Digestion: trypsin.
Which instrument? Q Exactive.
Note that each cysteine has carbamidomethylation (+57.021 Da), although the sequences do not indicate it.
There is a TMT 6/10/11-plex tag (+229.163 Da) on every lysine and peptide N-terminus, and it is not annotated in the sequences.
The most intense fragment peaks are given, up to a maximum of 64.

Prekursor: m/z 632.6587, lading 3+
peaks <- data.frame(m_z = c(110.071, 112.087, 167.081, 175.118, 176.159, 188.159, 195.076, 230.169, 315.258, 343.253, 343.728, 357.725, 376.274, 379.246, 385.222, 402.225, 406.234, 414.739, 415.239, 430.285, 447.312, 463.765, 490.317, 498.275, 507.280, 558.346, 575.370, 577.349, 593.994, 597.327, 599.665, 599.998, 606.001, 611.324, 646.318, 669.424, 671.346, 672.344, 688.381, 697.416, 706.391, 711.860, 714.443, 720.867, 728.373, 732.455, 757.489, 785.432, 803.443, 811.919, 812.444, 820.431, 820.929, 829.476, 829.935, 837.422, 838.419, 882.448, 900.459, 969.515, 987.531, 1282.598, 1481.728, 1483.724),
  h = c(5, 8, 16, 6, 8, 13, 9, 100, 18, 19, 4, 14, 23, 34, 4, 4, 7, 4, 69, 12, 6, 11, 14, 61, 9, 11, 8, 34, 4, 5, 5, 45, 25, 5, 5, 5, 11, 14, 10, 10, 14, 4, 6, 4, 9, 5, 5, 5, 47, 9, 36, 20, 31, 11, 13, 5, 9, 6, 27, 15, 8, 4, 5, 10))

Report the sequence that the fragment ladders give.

For precursor m/z 632.6587 and charge 3+: neutral mass 1894.954 Da.

The y series is read from the C-terminus and starts from water plus a proton (19.018):
y1 376.274: +357.256 = K(+229.16)
y2 490.317: +114.043 = N
y3 577.349: +87.032 = S
y4 706.391: +129.042 = E
y5 803.443: +97.052 = P
Subtract the last y ion from the whole peptide (MH+): 1092.52 = an unread stretch

Start at 1.007 (a proton) and follow the b series from the N-terminus:
b1 343.253: +342.246 = L/I with the terminal +229.16
b2 430.285: +87.032 = S
b3 558.346: +128.061 = Q
b4 714.443: +156.097 = R
b5 829.476: +115.033 = D

From b 829.476, y 803.443 and the neutral mass: 264.05 = an unread stretch

These steps get as far as LSQRD<264.05>PESNK, leaving the gaps open. Any L could be I.

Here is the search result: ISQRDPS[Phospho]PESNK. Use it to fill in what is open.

264.05 = PS[Phospho] (calculated 264.051)
The whole peptide comes to 1894.956 Da, against 1894.954 measured.

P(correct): 99%
Labelled peaks: {"376.274": "y1", "490.317": "y2", "577.349": "y3", "706.391": "y4", "803.443": "y5", "402.225": "y5^2", "343.253": "b1", "430.285": "b2", "558.346": "b3", "714.443": "b4", "357.725": "b4^2", "829.476": "b5", "415.239": "b5^2", "463.765": "b6^2", "688.381": "y4-H2O", "785.432": "y5-H2O", "969.515": "y7-H3PO4", "728.373": "y11-H3PO4^2", "697.416": "b4-NH3", "812.444": "b5-NH3", "406.234": "b5-H2O^2", "498.275": "b7-H3PO4^2", "611.324": "b9-H3PO4^2", "711.860": "b11-H3PO4^2", "315.258": "a1", "599.998": "precursor-H3PO4^3", "112.087": "immonium R-NH3", "230.169": "whole tag"}